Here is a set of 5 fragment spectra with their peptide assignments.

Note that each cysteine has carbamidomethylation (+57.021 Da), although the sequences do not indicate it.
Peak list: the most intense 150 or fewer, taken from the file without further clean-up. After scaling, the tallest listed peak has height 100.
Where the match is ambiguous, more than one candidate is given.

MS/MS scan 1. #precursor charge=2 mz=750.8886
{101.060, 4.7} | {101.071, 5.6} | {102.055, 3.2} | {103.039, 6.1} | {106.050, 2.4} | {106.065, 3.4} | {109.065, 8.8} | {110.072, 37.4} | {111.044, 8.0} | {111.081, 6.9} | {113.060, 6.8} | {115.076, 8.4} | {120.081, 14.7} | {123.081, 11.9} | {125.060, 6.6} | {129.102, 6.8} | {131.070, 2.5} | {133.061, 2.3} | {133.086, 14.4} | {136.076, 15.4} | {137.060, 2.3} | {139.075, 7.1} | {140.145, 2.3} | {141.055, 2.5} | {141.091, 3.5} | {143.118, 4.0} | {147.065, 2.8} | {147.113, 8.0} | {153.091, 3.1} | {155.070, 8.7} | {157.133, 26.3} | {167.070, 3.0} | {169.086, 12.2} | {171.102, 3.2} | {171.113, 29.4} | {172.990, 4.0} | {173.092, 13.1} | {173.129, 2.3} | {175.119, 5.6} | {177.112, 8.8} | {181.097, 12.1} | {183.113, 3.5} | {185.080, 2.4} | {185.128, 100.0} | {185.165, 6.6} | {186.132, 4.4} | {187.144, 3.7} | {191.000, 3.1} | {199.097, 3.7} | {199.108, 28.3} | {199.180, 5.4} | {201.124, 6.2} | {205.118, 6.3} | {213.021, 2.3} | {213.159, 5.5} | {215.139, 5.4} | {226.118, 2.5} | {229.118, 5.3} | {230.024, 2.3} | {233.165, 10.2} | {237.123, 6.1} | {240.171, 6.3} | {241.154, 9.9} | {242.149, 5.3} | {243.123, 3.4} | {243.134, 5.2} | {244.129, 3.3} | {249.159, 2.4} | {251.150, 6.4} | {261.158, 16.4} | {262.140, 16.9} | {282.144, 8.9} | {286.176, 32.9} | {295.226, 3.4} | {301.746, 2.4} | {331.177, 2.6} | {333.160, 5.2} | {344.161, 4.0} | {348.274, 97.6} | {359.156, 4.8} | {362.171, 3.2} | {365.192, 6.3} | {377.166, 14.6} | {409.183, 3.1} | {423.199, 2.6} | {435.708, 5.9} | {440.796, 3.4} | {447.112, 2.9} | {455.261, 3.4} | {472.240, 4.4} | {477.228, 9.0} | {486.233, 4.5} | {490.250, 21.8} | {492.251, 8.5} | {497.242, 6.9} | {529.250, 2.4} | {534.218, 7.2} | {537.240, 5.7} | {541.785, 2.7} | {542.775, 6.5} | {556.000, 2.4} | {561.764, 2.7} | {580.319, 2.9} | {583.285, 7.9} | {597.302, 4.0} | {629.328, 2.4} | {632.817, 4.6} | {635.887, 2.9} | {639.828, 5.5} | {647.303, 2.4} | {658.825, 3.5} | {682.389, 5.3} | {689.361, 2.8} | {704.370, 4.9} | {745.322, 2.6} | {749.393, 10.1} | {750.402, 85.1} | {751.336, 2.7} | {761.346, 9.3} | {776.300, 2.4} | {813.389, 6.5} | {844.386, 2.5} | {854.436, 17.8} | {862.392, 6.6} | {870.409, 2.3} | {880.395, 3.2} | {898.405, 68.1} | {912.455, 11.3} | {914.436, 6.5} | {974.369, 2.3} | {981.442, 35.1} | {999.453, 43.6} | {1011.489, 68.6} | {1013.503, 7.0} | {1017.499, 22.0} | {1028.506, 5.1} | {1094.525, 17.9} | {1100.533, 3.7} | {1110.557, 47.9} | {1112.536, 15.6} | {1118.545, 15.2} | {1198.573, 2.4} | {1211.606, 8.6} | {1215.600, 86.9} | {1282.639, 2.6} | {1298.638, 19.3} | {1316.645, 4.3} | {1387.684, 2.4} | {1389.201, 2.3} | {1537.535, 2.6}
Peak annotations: {"106.050": "y(1)", "110.072": "H immonium", "136.076": "Y immonium", "157.133": "a(2)", "185.128": "b(2)", "186.132": "b(2) 13C", "205.118": "y(2)", "286.176": "b(3)", "344.161": "internal-PTY-H2O", "362.171": "internal-PTY", "365.192": "internal-LNH", "455.261": "y(4)", "534.218": "internal-PTYGD", "583.285": "b(11)-H2O²⁺", "629.328": "b(6)-H2O", "639.828": "b(12)-H2O²⁺", "647.303": "internal-PTYGDL", "658.825": "y(12)²⁺", "682.389": "y(6)", "689.361": "b(13)-H2O²⁺", "854.436": "y(8)", "1017.499": "y(9)", "1028.506": "b(10)-H2O", "1100.533": "y(10)-H2O", "1118.545": "y(10)", "1198.573": "y(11)-NH3", "1215.600": "y(11)", "1298.638": "y(12)-H2O", "1316.645": "y(12)", "1387.684": "y(13)"}
Proposed peptides:
- LATPTYGDLNHLVS (confidence 99%)
Modifications: none
Calculated mass: 1499.7620 Da
Cleavage: one end was not made by the enzyme

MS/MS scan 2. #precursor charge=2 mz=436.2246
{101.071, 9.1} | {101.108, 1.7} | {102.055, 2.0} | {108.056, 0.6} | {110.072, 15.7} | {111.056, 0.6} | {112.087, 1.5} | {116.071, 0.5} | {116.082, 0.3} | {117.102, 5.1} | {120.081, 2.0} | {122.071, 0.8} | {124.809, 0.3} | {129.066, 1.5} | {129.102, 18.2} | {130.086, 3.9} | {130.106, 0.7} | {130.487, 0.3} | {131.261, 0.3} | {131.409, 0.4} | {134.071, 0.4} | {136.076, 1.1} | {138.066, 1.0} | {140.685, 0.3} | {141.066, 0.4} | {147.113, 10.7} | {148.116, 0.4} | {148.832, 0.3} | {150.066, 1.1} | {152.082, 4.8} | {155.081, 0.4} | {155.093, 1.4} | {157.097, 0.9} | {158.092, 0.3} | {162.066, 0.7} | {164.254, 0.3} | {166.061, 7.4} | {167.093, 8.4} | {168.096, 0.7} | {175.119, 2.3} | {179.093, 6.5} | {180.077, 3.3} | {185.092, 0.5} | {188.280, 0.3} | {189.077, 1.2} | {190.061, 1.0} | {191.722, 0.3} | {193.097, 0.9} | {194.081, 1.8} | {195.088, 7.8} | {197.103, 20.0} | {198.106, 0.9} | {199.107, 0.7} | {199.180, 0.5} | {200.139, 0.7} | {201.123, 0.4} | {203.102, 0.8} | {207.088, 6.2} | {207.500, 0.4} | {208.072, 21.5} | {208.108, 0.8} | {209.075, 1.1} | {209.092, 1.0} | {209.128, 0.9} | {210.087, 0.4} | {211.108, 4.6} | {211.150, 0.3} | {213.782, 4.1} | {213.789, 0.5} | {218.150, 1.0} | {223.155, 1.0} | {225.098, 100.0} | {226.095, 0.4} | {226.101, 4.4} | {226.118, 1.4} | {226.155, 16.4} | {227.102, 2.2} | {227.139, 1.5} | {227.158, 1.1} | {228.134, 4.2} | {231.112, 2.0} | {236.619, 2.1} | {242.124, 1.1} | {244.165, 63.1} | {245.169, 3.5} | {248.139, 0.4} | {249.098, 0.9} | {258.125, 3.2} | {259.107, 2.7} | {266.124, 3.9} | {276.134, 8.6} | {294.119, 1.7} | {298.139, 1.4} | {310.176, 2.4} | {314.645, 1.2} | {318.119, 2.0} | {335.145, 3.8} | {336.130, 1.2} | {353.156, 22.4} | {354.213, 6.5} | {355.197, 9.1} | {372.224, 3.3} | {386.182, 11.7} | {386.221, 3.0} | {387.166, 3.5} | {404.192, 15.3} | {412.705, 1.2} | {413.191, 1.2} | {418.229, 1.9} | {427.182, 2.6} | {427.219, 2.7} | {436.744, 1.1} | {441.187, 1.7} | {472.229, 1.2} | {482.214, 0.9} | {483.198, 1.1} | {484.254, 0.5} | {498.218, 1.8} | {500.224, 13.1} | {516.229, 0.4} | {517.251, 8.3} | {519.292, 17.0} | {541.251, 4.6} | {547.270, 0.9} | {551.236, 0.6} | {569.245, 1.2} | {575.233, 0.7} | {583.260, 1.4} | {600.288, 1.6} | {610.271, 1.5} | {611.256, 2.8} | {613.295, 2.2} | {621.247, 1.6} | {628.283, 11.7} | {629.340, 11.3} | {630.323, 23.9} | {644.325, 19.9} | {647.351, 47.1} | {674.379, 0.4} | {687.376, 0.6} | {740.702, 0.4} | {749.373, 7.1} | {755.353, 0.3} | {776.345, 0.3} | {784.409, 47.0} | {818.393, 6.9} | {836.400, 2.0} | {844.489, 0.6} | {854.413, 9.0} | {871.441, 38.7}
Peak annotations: {"101.071": "Q immonium", "101.108": "K immonium", "110.072": "H immonium", "120.081": "F immonium", "129.102": "y(1)-H2O", "130.086": "y(1)-NH3", "130.106": "y(1)-H2O 13C", "147.113": "y(1)", "148.116": "y(1) 13C", "197.103": "a(2)", "198.106": "a(2) 13C", "207.088": "b(2)-H2O", "225.098": "b(2)", "226.101": "b(2) 13C", "226.118": "internal-QP", "226.155": "y(2)-H2O", "227.139": "y(2)-NH3", "227.158": "y(2)-H2O 13C", "244.165": "y(2)", "245.169": "y(2) 13C", "248.139": "internal-QF-CO", "266.124": "internal-HQ", "276.134": "internal-QF", "314.645": "b(5)²⁺", "335.145": "b(3)-H2O", "336.130": "b(3)-NH3", "353.156": "b(3)", "354.213": "y(3)-H2O", "355.197": "y(3)-NH3", "372.224": "y(3)", "404.192": "internal-QFQ", "413.191": "internal-HQF", "427.219": "p-H2O²⁺", "472.229": "a(4)", "482.214": "b(4)-H2O", "483.198": "b(4)-NH3", "500.224": "b(4)", "519.292": "y(4)", "541.251": "internal-HQFQ", "600.288": "a(5)", "610.271": "b(5)-H2O", "611.256": "b(5)-NH3", "628.283": "b(5)", "630.323": "y(5)-NH3", "647.351": "y(5)", "784.409": "y(6)", "871.441": "p"}
Proposed peptides:
- SHQFQPK (confidence 99%)
Modifications: none
Calculated mass: 870.4348 Da
Cleavage: one end was not made by the enzyme

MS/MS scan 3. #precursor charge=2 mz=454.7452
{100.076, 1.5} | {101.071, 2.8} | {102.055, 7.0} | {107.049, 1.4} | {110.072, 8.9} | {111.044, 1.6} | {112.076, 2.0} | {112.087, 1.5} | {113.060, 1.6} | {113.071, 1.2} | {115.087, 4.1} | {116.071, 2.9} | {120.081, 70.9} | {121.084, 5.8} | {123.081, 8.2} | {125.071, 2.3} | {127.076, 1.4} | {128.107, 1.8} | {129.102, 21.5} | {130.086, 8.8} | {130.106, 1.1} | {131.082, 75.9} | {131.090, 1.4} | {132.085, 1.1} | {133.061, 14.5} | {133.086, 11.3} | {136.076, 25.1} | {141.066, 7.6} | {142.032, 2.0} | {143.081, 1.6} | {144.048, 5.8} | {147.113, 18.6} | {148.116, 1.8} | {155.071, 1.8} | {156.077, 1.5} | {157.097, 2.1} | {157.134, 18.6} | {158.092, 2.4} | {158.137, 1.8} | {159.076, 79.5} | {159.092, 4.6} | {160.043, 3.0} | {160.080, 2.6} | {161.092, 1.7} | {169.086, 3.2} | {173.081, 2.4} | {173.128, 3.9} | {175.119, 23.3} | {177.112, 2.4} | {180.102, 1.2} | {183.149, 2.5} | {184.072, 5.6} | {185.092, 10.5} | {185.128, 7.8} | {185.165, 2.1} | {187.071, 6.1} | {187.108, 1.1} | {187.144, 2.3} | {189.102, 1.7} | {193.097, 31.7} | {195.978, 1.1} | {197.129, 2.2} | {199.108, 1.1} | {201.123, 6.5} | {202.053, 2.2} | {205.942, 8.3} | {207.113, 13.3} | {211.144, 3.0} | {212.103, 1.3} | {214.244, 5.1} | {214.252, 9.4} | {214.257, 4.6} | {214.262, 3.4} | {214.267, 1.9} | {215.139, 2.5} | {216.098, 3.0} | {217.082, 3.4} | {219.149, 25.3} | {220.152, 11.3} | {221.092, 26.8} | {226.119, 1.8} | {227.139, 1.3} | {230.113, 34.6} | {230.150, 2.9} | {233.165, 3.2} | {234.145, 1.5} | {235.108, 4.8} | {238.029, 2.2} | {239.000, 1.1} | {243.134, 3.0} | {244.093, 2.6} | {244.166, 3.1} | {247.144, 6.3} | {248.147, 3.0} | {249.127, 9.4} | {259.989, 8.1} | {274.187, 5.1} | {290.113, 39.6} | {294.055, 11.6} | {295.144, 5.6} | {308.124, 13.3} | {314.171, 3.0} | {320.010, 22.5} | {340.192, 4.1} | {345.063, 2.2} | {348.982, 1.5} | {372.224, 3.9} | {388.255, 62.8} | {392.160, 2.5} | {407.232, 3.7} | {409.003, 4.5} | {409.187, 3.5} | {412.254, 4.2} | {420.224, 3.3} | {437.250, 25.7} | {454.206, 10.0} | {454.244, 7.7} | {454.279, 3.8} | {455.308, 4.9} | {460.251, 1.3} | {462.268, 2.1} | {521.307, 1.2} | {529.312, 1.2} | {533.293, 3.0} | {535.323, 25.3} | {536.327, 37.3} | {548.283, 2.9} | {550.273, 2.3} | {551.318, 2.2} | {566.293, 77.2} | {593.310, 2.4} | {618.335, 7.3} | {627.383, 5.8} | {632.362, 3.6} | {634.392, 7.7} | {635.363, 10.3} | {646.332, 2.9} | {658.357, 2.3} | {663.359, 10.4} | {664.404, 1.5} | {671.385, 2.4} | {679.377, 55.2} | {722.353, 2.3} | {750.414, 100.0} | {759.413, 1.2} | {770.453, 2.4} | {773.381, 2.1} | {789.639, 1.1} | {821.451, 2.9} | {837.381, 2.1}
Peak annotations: {"102.055": "E immonium", "112.087": "R-NH3 immonium", "115.087": "internal-AA-CO", "131.082": "a(2)", "132.085": "a(2) 13C", "136.076": "Y immonium", "141.066": "b(2)-H2O", "143.081": "internal-AA", "157.134": "internal-AL-CO", "158.092": "y(1)-NH3", "158.137": "internal-AL-CO 13C", "159.076": "b(2)", "160.080": "b(2) 13C", "175.119": "y(1)", "185.128": "internal-AL", "212.103": "b(3)-H2O", "215.139": "internal-LE-CO", "230.113": "b(3)", "243.134": "internal-LE", "274.187": "y(2)", "314.171": "internal-ALE", "340.192": "y(5)²⁺", "420.224": "y(3)-NH3", "437.250": "y(3)", "548.283": "y(4)-H2O", "566.293": "y(4)", "679.377": "y(5)", "750.414": "y(6)", "821.451": "y(7)"}
Proposed peptides:
- SAALEYVR (confidence 99%)
Modifications: none
Calculated mass: 907.4763 Da
Cleavage: one end was not made by the enzyme

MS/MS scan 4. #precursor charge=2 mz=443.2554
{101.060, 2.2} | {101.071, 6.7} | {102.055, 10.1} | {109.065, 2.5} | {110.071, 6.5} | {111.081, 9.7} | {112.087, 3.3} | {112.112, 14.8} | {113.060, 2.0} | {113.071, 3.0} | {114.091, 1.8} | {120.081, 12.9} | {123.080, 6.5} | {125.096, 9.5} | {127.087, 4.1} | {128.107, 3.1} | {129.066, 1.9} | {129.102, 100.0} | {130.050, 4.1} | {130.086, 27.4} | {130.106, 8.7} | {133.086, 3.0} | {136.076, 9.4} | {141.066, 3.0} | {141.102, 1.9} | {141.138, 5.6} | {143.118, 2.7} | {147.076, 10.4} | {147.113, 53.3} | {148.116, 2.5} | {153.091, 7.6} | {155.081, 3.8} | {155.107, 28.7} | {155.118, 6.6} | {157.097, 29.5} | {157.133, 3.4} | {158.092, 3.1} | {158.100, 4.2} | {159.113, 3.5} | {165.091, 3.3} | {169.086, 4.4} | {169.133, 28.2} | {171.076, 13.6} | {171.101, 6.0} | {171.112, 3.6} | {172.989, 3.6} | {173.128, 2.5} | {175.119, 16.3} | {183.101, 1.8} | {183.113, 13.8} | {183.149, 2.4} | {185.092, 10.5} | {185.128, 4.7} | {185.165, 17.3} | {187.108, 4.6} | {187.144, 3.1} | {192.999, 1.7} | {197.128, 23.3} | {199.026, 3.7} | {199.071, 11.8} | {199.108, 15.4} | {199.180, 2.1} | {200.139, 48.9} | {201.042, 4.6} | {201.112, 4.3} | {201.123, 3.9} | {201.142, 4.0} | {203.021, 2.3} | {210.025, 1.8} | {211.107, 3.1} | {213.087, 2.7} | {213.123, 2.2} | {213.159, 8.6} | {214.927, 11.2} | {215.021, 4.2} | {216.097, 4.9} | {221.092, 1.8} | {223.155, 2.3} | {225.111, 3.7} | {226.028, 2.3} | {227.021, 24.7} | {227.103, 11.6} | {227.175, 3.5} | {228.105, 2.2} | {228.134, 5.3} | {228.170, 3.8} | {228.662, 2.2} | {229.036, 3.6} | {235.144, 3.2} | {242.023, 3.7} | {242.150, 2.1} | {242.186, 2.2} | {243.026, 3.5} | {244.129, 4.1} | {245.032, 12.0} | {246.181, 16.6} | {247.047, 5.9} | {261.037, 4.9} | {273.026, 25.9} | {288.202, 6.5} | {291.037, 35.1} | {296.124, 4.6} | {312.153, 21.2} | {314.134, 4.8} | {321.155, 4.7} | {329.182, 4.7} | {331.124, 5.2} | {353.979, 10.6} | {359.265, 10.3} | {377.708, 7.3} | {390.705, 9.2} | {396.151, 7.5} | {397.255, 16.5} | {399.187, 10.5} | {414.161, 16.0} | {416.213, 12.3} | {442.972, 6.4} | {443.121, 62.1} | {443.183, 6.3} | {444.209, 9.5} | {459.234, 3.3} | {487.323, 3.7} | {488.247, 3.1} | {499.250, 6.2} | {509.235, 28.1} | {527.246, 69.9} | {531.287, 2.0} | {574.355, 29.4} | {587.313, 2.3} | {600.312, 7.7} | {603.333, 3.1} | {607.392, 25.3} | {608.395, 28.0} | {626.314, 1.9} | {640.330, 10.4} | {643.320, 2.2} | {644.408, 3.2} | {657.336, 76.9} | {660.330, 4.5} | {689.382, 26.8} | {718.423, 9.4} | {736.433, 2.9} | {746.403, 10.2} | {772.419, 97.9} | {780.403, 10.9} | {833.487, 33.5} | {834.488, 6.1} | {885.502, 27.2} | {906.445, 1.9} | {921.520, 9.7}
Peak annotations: {"101.071": "Q immonium", "112.112": "a(1)", "129.102": "y(1)-H2O", "130.086": "y(1)-NH3", "130.106": "y(1)-H2O 13C", "147.113": "y(1)", "148.116": "y(1) 13C", "169.133": "a(2)", "197.128": "b(2)", "228.170": "y(2)-H2O", "246.181": "y(2)", "312.153": "b(3)", "329.182": "internal-SQL", "331.124": "internal-DSQ", "359.265": "y(3)", "399.187": "b(4)", "444.209": "internal-DSQL", "487.323": "y(4)", "499.250": "a(5)", "509.235": "b(5)-H2O", "527.246": "b(5)", "574.355": "y(5)", "640.330": "b(6)", "689.382": "y(6)", "746.403": "y(7)", "885.502": "p"}
Proposed peptides:
- [Delta:H(2)C(2)]-LGDSQLVK (confidence 85%)
Modifications: an acetaldehyde adduct on the N-terminus
Calculated mass: 884.4967 Da

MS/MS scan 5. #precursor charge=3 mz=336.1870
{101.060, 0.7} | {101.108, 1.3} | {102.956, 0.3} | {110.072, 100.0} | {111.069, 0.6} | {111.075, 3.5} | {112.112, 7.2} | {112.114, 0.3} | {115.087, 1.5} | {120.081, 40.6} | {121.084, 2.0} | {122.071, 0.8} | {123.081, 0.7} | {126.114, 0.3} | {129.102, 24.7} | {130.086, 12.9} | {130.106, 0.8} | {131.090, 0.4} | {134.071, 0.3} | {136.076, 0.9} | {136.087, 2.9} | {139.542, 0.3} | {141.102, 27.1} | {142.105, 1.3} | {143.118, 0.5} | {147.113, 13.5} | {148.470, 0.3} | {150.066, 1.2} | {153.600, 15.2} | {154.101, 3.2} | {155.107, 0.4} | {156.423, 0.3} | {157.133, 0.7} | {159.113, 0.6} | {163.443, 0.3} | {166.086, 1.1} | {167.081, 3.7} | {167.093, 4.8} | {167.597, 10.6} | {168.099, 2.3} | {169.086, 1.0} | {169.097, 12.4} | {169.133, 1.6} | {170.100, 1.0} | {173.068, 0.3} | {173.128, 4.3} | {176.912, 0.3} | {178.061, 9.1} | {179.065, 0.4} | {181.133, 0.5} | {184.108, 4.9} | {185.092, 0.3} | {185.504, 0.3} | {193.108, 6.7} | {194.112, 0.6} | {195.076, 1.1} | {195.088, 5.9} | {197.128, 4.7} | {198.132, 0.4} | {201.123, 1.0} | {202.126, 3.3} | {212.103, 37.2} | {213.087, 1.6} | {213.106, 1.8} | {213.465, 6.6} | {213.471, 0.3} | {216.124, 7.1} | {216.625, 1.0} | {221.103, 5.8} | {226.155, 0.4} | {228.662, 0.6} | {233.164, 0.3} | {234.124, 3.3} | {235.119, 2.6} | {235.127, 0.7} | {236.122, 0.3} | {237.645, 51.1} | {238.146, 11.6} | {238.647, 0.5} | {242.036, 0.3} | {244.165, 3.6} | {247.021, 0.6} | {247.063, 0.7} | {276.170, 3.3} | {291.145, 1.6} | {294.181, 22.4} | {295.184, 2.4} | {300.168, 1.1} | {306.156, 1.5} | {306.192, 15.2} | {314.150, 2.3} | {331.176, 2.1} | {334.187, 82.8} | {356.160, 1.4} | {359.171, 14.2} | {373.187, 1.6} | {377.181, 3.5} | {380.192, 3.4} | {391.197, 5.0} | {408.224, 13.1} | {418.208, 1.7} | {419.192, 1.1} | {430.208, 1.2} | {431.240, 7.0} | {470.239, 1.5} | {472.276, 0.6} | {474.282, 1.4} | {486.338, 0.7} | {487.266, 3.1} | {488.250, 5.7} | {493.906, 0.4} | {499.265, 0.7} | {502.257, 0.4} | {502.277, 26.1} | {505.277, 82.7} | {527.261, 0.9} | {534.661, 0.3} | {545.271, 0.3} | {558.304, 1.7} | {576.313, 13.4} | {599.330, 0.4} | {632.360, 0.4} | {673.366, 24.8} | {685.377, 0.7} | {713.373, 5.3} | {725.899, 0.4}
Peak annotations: {"101.108": "K immonium", "110.072": "H immonium", "111.075": "H immonium 13C", "112.112": "a(1)", "120.081": "F immonium", "121.084": "F immonium 13C", "129.102": "y(1)-H2O", "130.086": "y(1)-NH3", "130.106": "y(1)-H2O 13C", "131.090": "y(1)-NH3 13C", "141.102": "internal-PA-CO", "142.105": "internal-PA-CO 13C", "147.113": "y(1)", "167.093": "internal-GH-CO", "167.597": "b(3)²⁺", "168.099": "b(3)²⁺ 13C", "169.097": "internal-PA", "169.133": "a(2)", "170.100": "internal-PA 13C", "184.108": "internal-PN-CO", "195.088": "internal-GH", "197.128": "b(2)", "198.132": "b(2) 13C", "212.103": "internal-PN", "213.106": "internal-PN 13C", "216.124": "b(4)²⁺", "216.625": "b(4)²⁺ 13C", "235.119": "internal-HP", "236.122": "internal-HP 13C", "276.170": "y(2)-H2O", "294.181": "y(2)", "295.184": "y(2) 13C", "300.168": "b(6)²⁺", "306.156": "internal-HPA", "306.192": "a(3)", "334.187": "b(3)", "359.171": "internal-PNF", "380.192": "internal-PAPN", "391.197": "y(3)-NH3", "408.224": "y(3)", "430.208": "internal-APNF", "431.240": "b(4)", "474.282": "a(5)", "487.266": "y(4)-H2O", "488.250": "y(4)-NH3", "502.277": "b(5)", "505.277": "y(4)", "527.261": "internal-PAPNF", "576.313": "y(5)", "599.330": "b(6)", "673.366": "y(6)", "685.377": "a(7)", "713.373": "b(7)"}
Proposed peptides:
- [Delta:H(2)C(2)]-IGHPAPNFK (confidence 90%)
Modifications: an acetaldehyde adduct on the N-terminus
Calculated mass: 1005.5396 Da

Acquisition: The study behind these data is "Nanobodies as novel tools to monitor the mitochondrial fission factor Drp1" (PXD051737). Sampled organism(s): Homo sapiens. Protein cleavage by trypsin. Spectra from Q Exactive HF. Where isotope peaks gave a fragment's charge, it was converted to its singly charged m/z.